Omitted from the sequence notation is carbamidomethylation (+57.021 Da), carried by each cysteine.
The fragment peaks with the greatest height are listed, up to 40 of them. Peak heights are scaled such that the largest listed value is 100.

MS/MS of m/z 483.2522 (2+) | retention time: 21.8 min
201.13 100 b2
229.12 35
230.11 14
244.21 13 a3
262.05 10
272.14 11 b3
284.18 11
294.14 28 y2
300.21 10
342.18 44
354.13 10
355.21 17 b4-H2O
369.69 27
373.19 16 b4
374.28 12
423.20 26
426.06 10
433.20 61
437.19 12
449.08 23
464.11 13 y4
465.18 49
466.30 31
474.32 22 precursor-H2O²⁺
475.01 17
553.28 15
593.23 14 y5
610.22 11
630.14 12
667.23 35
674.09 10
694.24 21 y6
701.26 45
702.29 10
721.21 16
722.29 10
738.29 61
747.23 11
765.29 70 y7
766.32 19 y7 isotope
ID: SIATEAVM(ox)K (near certain)
Mods: oxidation on M8
Molecular formula: C40H72N10O15S
Calculated mass: 964.4899 Da
Intensity explained: 35%
Bonds covered: 5 of 8
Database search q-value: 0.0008
From protein: Phosphate import ATP-binding protein PstB 1 (pstB1, P46342)
Position in protein: 2-10
Protein's organism: Bacillus subtilis
Measured neutral mass: 964.490 Da
Order not shown by the fragments: S1-I2, A6-V7, M8-K9

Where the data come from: organism=Bacillus subtilis subsp. subtilis NCIB 3610 = ATCC 6051 = DSM 10. Conditions of this sample: strain: NCIB 3610; material: pellicle biofilm cells; time: 32 h. Cleaved with trypsin. The peptide ions were fragmented by HCD. MS2 resolution: low (0.5 m/z tolerance).